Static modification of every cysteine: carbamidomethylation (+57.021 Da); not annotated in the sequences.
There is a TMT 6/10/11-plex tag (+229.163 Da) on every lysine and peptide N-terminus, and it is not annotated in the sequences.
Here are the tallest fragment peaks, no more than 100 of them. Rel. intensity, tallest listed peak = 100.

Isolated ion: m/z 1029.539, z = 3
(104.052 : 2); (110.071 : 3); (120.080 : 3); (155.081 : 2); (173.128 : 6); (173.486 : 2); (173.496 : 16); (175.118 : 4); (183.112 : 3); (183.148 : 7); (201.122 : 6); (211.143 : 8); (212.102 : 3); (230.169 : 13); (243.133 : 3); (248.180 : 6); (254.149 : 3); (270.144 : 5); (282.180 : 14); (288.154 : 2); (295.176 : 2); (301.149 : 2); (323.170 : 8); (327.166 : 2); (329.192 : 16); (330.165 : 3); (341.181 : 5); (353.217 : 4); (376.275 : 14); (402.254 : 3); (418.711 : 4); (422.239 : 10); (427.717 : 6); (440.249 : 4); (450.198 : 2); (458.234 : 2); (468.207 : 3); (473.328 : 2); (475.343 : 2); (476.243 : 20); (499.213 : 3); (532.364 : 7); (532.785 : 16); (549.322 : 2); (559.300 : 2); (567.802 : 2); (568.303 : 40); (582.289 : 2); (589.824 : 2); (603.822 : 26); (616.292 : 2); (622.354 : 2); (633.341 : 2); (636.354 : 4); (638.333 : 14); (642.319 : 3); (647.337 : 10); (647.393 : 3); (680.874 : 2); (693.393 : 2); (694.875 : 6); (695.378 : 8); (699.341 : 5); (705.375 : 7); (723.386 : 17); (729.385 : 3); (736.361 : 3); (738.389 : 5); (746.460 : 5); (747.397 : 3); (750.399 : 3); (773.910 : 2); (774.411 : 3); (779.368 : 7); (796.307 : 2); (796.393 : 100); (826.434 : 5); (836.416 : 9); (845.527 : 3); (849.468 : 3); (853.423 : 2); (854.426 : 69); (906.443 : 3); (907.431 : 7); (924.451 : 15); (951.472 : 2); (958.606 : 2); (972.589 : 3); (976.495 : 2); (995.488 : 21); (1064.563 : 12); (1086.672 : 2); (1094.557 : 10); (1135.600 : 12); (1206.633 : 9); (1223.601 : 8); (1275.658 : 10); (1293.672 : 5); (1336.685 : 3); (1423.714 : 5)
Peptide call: ATFSSMPLAASISAVSLEVAQPGPSEGPR
Est. probability: 99%
Next best: none
Mods: only the fixed ones | Calculated monoisotopic mass: 3085.5957 Da | Share of listed intensity explained: 60% | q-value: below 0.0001
Matched peaks:
y_8	796.393
b_6	854.426
y_10	995.488
b_5	723.386
y_3	329.192
y_9	924.451
internal PLA	282.180
whole tag	230.169
b_8	1064.563
b_9	1135.600
y_11	1094.557
b_11-H2O	1275.658
b_6-H2O	836.416
b_10	1206.633
y_12	1223.601
internal PL	211.143
y_9-NH3	907.431
y_8-NH3	779.368
b_5-H2O	705.375
internal PL-CO	183.148
internal SI-CO	173.128
internal SI	201.122
a_6	826.434
y_7	699.341
internal SIS-H2O	270.144
y_14	1423.714
b_11	1293.672
b_4	636.354
internal PLAA	353.217
y_1	175.118
internal PLAAS	440.249
Imm-F	120.080
y_9-H2O	906.443
y_6	642.319
y_13	1336.685
internal SLE	330.165
b_2	402.254
internal LE	243.133
internal PGPSE	468.207
internal SI-H2O	183.112
internal PG	155.081
b_3	549.322
b_7	951.472
internal SIS	288.154
Imm-M	104.052
y_4	458.234

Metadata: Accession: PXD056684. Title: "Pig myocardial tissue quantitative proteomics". This sample is of Sus scrofa domesticus origin. Recorded for this sample: strain: Large White; material: myocardial tissue. The protease here was trypsin. Recorded with HCD fragmentation (instrument: Orbitrap Fusion).